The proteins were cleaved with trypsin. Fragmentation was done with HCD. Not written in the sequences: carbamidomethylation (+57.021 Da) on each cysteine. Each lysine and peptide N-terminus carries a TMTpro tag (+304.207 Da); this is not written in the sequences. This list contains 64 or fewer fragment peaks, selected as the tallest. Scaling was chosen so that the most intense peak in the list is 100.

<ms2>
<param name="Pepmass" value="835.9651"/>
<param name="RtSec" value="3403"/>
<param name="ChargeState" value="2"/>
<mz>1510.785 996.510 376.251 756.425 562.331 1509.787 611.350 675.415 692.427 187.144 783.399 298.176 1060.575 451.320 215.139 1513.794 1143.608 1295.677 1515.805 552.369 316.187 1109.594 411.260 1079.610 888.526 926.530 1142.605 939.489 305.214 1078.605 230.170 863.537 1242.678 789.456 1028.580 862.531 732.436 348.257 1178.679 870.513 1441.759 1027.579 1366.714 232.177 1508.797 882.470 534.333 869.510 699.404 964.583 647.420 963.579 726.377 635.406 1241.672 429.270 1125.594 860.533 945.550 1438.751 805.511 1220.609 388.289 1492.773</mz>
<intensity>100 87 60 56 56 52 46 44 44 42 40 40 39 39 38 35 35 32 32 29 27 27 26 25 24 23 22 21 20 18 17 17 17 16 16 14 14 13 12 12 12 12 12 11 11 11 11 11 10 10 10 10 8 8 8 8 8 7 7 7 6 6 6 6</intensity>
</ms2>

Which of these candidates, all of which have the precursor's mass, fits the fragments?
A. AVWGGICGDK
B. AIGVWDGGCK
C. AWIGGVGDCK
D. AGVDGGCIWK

AWIGGVGDCK, candidate C.

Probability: 99%
Interpreted peaks:
- 305.21: whole tag
- 348.26: a1
- 376.25: b1
- 451.32: y1
- 534.33: a2
- 562.33: b2
- 611.35: y2
- 647.42: a3
- 675.42: b3
- 726.38: y3
- 732.44: b4
- 783.40: y4
- 789.46: b5
- 860.53: a6
- 870.51: b6-H2O
- 882.47: y5
- 888.53: b6
- 939.49: y6
- 945.55: b7
- 996.51: y7
- 1060.58: b8
- 1109.59: y8
- 1220.61: b9
- 1295.68: y9